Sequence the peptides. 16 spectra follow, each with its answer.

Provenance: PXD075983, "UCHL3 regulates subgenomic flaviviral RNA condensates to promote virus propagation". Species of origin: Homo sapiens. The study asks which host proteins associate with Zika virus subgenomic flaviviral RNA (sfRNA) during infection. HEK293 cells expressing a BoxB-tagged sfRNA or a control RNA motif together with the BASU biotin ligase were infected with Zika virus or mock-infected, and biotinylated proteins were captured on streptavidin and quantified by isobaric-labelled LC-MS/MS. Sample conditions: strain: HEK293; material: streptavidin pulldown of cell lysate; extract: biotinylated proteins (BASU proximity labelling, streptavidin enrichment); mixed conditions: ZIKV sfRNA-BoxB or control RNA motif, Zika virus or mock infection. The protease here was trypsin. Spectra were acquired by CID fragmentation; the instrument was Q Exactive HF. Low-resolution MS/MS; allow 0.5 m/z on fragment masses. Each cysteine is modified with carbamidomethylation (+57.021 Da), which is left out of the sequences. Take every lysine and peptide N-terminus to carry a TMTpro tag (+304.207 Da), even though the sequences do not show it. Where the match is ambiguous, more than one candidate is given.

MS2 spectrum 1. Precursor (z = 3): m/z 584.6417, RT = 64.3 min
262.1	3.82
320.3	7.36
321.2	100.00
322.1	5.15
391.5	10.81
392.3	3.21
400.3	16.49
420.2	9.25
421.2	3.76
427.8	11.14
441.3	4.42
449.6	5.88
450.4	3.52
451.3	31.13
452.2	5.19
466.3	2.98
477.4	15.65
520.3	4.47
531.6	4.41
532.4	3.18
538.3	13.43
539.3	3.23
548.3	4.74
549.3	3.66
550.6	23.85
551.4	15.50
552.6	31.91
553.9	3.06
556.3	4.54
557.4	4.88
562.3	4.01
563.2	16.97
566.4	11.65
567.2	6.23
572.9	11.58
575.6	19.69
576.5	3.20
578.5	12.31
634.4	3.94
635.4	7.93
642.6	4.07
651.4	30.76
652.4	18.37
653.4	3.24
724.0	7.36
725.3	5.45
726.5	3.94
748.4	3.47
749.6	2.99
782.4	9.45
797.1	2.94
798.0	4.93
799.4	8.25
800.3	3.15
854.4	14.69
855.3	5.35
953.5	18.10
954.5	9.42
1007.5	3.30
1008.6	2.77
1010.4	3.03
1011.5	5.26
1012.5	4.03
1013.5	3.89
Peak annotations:
  451.3 y1
  538.3 y2
  652.4 y3
  799.4 y4
  400.3 y4^2+
  854.4 b4
  427.8 b4^2+
  953.5 b5
  477.4 b5^2+
  550.6 b6^2+
  651.4 b8^2+
  634.4 y3-H2O
  782.4 y4-NH3
  452.2 y1 iso1
  539.3 y2 iso1
  653.4 y3 iso1
  800.3 y4 iso1
  855.3 b4 iso1
  954.5 b5 iso1
Candidate: EYQEVM[Oxidation]NSK, secure, 99%

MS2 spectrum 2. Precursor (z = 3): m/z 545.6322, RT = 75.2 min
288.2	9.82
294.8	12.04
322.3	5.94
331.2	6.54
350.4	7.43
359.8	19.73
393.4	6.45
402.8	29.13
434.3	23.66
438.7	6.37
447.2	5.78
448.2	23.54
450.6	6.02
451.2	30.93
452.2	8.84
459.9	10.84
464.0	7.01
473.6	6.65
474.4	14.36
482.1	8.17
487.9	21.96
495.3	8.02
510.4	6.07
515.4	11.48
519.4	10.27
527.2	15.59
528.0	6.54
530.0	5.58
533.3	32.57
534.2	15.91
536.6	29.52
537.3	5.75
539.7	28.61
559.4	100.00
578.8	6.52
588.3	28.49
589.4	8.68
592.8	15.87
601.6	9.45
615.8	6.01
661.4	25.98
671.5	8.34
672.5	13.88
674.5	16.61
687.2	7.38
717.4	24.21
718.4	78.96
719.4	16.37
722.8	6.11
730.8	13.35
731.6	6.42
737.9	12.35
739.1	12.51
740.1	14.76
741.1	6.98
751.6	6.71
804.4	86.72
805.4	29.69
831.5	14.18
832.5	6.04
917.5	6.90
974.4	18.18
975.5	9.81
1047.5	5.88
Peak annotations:
  288.2 y2
  451.2 y3
  588.3 y4
  294.8 y4^2+
  717.4 y5
  804.4 y6
  402.8 y6^2+
  917.5 y7
  974.4 y8
  487.9 y8^2+
  601.6 y10^2+
  434.3 b1
  533.3 b2
  661.4 b3
  718.4 b4
  831.5 b5
  1047.5 b7
  674.5 b9^2+
  730.8 b10^2+
  539.7 precursor-H2O^3+
  452.2 y3 iso1
  589.4 y4 iso1
  719.4 b4 iso1
  805.4 y6 iso1
  832.5 b5 iso1
  975.5 y8 iso1
Candidate: EVQGISEHYLR, secure, 99%

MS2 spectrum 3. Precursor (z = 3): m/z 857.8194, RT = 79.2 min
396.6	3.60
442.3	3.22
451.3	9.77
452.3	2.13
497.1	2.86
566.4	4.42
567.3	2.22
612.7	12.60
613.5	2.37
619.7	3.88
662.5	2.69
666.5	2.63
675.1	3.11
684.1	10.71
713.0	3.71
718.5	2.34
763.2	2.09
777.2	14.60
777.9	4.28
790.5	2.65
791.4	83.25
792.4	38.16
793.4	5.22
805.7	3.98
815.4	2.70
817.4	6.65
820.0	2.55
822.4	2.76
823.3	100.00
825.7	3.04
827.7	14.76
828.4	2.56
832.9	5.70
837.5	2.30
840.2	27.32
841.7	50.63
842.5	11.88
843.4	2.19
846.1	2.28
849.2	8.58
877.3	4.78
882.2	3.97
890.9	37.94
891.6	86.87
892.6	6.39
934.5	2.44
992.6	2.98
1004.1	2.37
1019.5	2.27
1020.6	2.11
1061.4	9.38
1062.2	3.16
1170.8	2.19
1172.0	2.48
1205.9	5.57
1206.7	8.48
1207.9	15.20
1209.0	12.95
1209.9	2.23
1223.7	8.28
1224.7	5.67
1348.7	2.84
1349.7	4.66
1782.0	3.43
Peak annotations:
  451.3 y1
  566.4 y2
  791.4 y4
  1019.5 y6
  1205.9 y8
  992.6 b4
  497.1 b4^2+
  619.7 b7^2+
  684.1 b8^2+
  777.2 b10^2+
  841.7 b11^2+
  1061.4 b15^2+
  675.1 b8-H2O^2+
  890.9 y5 or b12^2+
  452.3 y1 iso1
  567.3 y2 iso1
  792.4 y4 iso1
Candidate: KAALSASEGEEVPQDK, secure, 99%

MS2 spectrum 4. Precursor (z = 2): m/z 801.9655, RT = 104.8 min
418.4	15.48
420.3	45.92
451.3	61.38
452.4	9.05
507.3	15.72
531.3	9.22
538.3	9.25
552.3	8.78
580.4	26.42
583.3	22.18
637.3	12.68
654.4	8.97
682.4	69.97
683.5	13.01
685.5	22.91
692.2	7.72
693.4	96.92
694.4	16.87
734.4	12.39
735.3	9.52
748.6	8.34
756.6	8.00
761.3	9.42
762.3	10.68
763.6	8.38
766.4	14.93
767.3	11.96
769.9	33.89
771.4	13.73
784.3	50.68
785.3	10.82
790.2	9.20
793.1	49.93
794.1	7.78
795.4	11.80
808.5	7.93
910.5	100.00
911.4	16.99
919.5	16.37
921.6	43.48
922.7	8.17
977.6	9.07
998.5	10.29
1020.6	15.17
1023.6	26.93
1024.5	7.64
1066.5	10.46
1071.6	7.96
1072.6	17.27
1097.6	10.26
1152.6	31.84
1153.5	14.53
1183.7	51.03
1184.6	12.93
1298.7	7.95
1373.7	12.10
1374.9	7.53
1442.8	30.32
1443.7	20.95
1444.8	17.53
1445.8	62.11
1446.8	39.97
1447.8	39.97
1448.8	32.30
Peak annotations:
  451.3 y1
  580.4 y2
  693.4 y3
  808.5 y4
  921.6 y5
  1020.6 y6
  1183.7 y7
  420.3 b1
  583.3 b2
  682.4 b3
  795.4 b4
  910.5 b5
  1023.6 b6
  1152.6 b7
  654.4 a3
  793.1 precursor-H2O^2+
  452.4 y1 iso1
  683.5 b3 iso1
  694.4 y3 iso1
  911.4 b5 iso1
  922.7 y5 iso1
  1024.5 b6 iso1
  1153.5 b7 iso1
  1184.6 y7 iso1
Candidate: DYVIDLEK, secure, 99%

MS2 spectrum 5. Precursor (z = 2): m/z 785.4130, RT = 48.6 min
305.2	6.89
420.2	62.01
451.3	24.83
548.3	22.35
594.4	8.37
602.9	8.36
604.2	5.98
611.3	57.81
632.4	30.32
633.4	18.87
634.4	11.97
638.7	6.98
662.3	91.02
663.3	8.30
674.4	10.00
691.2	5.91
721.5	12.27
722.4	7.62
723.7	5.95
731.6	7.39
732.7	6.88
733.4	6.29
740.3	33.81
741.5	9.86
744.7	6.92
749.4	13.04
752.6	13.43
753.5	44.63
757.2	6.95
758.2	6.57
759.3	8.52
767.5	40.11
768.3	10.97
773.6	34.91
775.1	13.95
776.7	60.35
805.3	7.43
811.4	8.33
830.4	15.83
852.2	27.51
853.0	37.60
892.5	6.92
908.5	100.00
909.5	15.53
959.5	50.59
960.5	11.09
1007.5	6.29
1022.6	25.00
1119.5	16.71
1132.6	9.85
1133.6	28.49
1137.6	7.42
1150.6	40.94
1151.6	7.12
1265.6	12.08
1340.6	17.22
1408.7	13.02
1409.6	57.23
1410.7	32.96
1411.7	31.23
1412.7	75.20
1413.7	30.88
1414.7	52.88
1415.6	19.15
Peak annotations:
  451.3 y1
  611.3 y2
  740.3 y3
  811.4 y4
  908.5 y5
  1022.6 y6
  1150.6 y7
  420.2 b1
  548.3 b2
  662.3 b3
  759.3 b4
  830.4 b5
  959.5 b6
  1119.5 b7
  594.4 y2-NH3
  1132.6 y7-H2O
  1133.6 y7-NH3
  776.7 precursor-H2O^2+
  663.3 b3 iso1
  741.5 y3 iso1
  909.5 y5 iso1
  960.5 b6 iso1
  1151.6 y7 iso1
Candidate: DQNPAECK, secure, 99%

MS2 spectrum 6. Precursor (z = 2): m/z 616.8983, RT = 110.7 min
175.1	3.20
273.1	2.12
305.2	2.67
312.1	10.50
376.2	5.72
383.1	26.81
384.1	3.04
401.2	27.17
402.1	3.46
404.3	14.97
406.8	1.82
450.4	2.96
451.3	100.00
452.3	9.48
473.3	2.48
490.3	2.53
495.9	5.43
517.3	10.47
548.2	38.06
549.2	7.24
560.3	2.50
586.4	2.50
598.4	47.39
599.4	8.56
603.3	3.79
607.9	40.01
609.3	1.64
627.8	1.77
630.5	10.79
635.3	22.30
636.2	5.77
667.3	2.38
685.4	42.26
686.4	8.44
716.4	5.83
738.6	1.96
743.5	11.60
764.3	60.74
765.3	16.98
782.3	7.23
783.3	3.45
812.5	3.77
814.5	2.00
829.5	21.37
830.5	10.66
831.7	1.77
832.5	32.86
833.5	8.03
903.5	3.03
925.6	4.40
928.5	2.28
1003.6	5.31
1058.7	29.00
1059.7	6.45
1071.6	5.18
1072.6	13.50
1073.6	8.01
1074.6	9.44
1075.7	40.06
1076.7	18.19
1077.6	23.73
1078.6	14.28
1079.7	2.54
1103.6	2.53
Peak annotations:
  175.1 y1
  490.3 y4
  603.3 y5
  716.4 y6
  829.5 y7
  404.3 b1
  517.3 b2
  630.5 b3
  743.5 b4
  1058.7 b7
  273.1 y2-NH3
  473.3 y4-NH3
  925.6 b6-H2O
  376.2 a1
  607.9 precursor-H2O^2+
  1059.7 b7 iso1
Candidate: VIILSLDR, secure, 99%

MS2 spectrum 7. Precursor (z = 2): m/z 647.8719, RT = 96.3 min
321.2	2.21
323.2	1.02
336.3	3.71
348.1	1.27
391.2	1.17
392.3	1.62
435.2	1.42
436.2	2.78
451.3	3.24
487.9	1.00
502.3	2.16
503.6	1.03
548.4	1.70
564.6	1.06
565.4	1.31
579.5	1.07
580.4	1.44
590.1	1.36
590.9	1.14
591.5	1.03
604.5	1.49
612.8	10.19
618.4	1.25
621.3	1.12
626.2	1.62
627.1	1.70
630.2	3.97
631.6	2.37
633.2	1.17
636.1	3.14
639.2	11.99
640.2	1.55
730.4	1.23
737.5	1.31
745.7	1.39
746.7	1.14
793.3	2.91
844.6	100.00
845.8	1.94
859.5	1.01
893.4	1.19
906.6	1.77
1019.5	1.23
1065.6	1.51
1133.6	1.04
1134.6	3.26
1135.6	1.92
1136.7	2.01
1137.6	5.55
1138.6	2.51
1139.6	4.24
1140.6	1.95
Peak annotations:
  502.3 y4
  436.2 b1
  793.3 b4
  639.2 precursor-H2O^2+
Candidate: MEVELITR, probable, 90%

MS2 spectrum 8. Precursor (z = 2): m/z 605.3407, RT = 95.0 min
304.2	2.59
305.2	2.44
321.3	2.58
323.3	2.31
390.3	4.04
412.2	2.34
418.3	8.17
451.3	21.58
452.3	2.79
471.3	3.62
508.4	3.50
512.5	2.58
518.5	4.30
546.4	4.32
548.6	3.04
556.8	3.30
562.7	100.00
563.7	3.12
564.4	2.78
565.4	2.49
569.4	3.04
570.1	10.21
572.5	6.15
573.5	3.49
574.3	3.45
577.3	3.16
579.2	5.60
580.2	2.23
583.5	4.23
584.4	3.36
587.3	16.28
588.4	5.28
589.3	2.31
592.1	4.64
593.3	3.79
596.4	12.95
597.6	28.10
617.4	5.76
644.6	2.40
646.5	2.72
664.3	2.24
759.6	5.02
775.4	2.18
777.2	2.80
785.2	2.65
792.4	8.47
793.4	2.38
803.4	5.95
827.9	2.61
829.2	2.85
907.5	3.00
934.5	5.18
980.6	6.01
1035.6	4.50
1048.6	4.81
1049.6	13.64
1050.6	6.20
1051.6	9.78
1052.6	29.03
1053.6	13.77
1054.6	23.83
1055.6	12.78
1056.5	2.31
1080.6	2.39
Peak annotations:
  664.3 y5
  792.4 y6
  418.3 b1
  546.4 b2
  617.4 b3
  803.4 b4
  934.5 b5
  1035.6 b6
  775.4 y6-NH3
  390.3 a1
  596.4 precursor-H2O^2+
  793.4 y6 iso1
Candidate: LQAWMTR, probable, 90%

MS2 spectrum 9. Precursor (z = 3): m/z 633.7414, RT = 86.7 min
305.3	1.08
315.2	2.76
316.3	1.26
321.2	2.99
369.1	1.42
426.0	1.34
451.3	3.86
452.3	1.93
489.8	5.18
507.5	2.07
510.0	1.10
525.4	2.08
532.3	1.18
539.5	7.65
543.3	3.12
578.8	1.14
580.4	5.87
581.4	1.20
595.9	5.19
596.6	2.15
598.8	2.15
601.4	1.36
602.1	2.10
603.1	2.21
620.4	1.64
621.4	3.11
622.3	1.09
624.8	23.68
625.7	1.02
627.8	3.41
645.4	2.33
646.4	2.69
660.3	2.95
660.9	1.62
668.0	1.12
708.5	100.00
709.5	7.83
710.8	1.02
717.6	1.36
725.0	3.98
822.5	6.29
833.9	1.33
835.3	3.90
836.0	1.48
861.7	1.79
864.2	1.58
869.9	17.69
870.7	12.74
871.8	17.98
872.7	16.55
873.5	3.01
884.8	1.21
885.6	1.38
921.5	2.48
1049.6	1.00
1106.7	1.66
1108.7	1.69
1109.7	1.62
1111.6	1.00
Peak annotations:
  451.3 y1
  580.4 y2
  822.5 y4
  921.5 y5
  525.4 y6^2+
  489.8 b3^2+
  539.5 b4^2+
  595.9 b5^2+
  725.0 b7^2+
  627.8 precursor-H2O^3+
  581.4 y2 iso1
Candidate: KIQVLEEK, secure, 99%

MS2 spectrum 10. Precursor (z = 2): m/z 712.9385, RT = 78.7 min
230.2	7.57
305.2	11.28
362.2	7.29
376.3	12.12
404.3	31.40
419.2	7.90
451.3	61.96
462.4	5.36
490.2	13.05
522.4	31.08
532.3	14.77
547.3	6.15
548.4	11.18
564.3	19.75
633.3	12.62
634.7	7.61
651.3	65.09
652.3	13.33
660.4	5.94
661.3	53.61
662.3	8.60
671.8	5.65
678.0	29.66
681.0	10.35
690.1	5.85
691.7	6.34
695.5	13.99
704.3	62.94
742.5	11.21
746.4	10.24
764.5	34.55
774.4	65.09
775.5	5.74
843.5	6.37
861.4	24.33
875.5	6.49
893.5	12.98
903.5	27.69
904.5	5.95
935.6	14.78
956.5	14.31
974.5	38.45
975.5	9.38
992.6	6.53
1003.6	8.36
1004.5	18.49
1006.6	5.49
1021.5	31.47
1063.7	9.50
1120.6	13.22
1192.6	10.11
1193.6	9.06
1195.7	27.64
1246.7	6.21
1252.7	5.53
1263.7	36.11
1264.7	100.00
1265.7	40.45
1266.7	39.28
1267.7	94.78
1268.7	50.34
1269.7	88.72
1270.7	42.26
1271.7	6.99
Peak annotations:
  451.3 y1
  564.3 y2
  651.3 y3
  764.5 y4
  935.6 y6
  1006.6 y7
  1063.7 y8
  532.3 y8^2+
  362.2 b1
  419.2 b2
  490.2 b3
  547.3 b4
  661.3 b5
  774.4 b6
  861.4 b7
  974.5 b8
  843.5 b7-H2O
  956.5 b8-H2O
  462.4 a3
  633.3 a5 or y3-H2O
  704.3 precursor-H2O^2+
  652.3 y3 iso1
  662.3 b5 iso1
  775.5 b6 iso1
  975.5 b8 iso1
Candidate: GGAGNISLK, secure, 99%

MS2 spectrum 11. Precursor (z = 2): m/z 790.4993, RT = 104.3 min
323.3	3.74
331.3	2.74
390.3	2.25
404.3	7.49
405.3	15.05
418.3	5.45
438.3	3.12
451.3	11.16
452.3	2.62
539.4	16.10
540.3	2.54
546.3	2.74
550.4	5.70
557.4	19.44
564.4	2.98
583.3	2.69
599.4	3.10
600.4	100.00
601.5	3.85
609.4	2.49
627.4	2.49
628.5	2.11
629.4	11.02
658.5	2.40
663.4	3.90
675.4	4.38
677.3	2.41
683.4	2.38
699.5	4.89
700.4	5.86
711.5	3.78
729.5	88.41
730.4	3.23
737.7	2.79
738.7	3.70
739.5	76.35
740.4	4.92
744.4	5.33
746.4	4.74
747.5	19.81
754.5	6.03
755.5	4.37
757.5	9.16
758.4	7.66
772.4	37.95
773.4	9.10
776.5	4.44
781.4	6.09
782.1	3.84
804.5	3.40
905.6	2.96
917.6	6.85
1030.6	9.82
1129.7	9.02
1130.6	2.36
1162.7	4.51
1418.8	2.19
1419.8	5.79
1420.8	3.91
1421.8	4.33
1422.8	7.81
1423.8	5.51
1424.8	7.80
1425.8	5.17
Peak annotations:
  451.3 y1
  550.4 y2
  663.4 y3
  776.5 y4
  905.6 y5
  1162.7 y7
  418.3 b1
  546.3 b2
  675.4 b3
  804.5 b4
  917.6 b5
  1030.6 b6
  1129.7 b7
  658.5 b3-NH3
  390.3 a1
  452.3 y1 iso1
  1130.6 b7 iso1
Candidate: LQEELLVK, probable, 90%

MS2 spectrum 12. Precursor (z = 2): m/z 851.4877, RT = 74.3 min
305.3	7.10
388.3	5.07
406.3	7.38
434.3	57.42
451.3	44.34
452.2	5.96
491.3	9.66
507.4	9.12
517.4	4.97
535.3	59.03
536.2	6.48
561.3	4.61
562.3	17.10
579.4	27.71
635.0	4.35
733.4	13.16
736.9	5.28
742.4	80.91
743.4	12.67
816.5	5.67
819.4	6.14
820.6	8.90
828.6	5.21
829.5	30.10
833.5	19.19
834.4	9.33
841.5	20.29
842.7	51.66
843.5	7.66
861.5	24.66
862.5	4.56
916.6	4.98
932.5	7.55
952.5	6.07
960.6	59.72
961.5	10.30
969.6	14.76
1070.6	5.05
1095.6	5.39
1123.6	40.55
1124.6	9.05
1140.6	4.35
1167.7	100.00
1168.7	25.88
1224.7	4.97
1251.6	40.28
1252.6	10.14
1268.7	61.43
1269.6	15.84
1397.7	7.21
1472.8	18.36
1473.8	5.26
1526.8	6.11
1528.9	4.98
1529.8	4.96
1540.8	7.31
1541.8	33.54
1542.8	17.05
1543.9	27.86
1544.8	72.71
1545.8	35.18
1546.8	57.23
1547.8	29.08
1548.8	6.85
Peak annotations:
  451.3 y1
  579.4 y2
  742.4 y3
  841.5 y4
  969.6 y5
  1070.6 y6
  1167.7 y7
  1268.7 y8
  635.0 y8^2+
  434.3 b1
  535.3 b2
  733.4 b4
  861.5 b5
  960.6 b6
  1123.6 b7
  1251.6 b8
  561.3 y2-H2O
  562.3 y2-NH3
  952.5 y5-NH3
  517.4 b2-H2O
  406.3 a1
  507.4 a2
  833.5 a5
  932.5 a6
  1095.6 a7
  842.7 precursor-H2O^2+
  452.2 y1 iso1
  536.2 b2 iso1
  743.4 y3 iso1
  862.5 b5 iso1
  961.5 b6 iso1
  1124.6 b7 iso1
  1168.7 y7 iso1
  1252.6 b8 iso1
  1269.6 y8 iso1
Candidate: ETPTQVYQK, secure, 99%

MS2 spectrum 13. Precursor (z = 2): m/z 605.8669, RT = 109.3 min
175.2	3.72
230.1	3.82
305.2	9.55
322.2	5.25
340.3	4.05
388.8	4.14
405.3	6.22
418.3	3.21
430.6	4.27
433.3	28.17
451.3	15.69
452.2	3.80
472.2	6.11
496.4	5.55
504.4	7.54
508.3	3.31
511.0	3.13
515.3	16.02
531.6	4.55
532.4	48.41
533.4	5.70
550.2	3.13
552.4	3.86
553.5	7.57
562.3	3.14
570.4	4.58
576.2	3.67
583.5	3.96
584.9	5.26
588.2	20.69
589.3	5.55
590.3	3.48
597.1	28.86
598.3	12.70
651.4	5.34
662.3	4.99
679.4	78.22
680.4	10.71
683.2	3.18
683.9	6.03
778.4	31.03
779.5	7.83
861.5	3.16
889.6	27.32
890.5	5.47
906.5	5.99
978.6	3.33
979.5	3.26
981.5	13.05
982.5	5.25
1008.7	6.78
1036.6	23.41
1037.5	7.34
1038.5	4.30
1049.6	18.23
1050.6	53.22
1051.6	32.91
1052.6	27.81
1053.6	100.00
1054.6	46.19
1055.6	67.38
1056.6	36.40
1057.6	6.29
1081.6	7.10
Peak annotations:
  175.2 y1
  322.2 y2
  340.3 y5^2+
  778.4 y6
  433.3 b1
  889.6 b5
  1036.6 b6
  305.2 y2-NH3
  418.3 y3-NH3
  405.3 a1
  504.4 a2
  651.4 a3
  515.3 b2-NH3 or y4-NH3
  532.4 y4 or b2
  679.4 y5 or b3
  597.1 precursor-H2O^2+
  779.5 y6 iso1
  890.5 b5 iso1
  1037.5 b6 iso1
Candidate: QVFPLFR, probable, 95%

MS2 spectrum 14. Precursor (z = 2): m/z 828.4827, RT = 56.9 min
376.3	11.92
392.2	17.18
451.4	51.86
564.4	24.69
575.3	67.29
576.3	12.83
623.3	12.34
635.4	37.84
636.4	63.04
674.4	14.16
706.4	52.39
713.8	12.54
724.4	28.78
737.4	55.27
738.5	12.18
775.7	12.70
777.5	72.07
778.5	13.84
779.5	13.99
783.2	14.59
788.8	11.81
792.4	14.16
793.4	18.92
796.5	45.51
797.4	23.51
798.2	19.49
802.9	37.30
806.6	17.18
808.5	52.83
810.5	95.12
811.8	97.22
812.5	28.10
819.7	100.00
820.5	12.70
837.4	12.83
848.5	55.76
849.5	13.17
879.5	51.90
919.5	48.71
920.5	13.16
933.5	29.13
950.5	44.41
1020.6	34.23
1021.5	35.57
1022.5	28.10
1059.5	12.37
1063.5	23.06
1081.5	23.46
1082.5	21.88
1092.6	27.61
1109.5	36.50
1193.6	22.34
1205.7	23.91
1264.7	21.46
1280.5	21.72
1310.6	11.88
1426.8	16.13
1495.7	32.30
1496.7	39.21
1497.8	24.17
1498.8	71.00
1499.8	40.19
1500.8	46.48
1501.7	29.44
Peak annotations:
  451.4 y1
  636.4 y3
  737.4 y4
  808.5 y5
  879.5 y6
  950.5 y7
  1021.5 y8
  1092.6 y9
  1193.6 y10
  1264.7 y11
  392.2 b1
  564.4 b3
  635.4 b4
  706.4 b5
  777.5 b6
  848.5 b7
  919.5 b8
  1020.6 b9
  1205.7 b11
  933.5 y7-NH3
  1059.5 b10-H2O
  819.7 precursor-H2O^2+
  738.5 y4 iso1
  778.5 b6 iso1
  849.5 b7 iso1
  920.5 b8 iso1
  1022.5 y8 iso1
Candidate: SATAAAAATGQK, secure, 99%

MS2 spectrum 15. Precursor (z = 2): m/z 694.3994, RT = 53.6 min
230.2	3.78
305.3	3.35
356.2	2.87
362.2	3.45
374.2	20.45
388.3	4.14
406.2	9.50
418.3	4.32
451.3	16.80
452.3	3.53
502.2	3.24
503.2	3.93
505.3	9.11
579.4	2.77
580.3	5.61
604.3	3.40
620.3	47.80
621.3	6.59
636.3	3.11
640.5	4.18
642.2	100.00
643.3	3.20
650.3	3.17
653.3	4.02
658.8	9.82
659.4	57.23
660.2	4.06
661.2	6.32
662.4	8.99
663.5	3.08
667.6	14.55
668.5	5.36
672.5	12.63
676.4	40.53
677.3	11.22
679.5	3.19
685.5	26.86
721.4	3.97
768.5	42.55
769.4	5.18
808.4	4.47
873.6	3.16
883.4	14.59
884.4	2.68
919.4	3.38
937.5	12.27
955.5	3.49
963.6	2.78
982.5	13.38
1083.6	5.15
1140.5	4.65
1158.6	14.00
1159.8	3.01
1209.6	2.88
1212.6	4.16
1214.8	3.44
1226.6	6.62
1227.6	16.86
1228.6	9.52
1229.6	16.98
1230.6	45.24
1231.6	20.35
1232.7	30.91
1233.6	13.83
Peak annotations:
  451.3 y1
  580.3 y2
  667.6 y3
  768.5 y4
  883.4 y5
  982.5 y6
  406.2 b1
  505.3 b2
  620.3 b3
  721.4 b4
  808.4 b5
  937.5 b6
  650.3 y3-NH3
  685.5 precursor-H2O^2+
  452.3 y1 iso1
  621.3 b3 iso1
  668.5 y3 iso1
  769.4 y4 iso1
  884.4 y5 iso1
Candidate: TVDTSEK, secure, 99%

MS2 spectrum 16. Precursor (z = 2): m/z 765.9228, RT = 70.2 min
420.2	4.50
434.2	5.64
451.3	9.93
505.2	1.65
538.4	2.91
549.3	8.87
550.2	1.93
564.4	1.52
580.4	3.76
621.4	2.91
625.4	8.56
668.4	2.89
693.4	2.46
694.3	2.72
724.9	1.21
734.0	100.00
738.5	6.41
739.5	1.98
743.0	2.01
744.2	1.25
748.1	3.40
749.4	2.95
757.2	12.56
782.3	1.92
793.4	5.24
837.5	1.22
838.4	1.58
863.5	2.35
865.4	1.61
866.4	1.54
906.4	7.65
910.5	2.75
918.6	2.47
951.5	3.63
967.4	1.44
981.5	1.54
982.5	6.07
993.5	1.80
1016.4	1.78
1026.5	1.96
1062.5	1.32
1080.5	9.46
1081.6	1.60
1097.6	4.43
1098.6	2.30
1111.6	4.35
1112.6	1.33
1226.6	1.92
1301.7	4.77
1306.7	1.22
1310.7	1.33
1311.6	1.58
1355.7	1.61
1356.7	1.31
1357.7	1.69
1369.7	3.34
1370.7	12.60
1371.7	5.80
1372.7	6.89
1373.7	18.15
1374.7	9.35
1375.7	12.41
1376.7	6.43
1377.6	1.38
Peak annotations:
  451.3 y1
  538.4 y2
  625.4 y3
  738.5 y4
  951.5 y6
  1111.6 y7
  420.2 b1
  580.4 b2
  694.3 b3
  793.4 b4
  906.4 b5
  993.5 b6
  1080.5 b7
  434.2 y1-NH3
  757.2 precursor-H2O^2+
  739.5 y4 iso1
  1081.6 b7 iso1
  1112.6 y7 iso1
Candidate: DCNVISSK, secure, 99%